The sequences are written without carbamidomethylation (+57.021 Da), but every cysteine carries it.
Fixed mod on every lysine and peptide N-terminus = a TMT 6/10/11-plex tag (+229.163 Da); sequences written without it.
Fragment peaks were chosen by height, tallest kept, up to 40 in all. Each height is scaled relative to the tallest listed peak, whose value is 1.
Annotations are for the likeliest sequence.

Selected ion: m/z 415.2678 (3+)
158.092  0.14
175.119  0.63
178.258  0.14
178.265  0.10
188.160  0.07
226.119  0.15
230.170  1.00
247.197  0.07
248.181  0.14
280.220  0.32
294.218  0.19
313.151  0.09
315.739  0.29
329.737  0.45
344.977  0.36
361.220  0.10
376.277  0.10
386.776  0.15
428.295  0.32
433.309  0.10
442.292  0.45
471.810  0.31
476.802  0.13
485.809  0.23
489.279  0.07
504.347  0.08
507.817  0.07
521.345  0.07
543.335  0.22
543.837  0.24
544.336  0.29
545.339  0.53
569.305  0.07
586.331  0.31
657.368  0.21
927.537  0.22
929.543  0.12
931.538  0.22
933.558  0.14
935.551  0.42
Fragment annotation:
  175.12 y1 +R
  361.22 y3 +SV
  489.28 y4 +Q
  586.33 y5 +P
  657.37 y6 +A
  294.22 b1^2 +K
  329.74 b2^2 +A
  442.29 b4^2 +PQ
  485.81 b5^2 +S
  158.09 y1-17
  569.31 y5-17
  476.80 b5-18^2
  313.15 internal PQS
  230.17 cleaved tag
Best match: KAPQSVR (prob. 99%)
Formula: C49[13C]8H100N14[15N]2O14
Calculated mass: 1242.7814 Da
Intensity explained: 44%
Bonds covered: 6 of 6

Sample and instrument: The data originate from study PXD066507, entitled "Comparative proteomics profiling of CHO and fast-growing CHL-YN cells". Species sampled: Cricetulus griseus. Sample conditions: tmt channels: CHO-K1-IgG cells, CHL-YN-IgG cells, lung tissue (triplicates); fraction: 12. Digestion: trypsin. The instrument in this experiment was Orbitrap Fusion Lumos; ions were fragmented by HCD.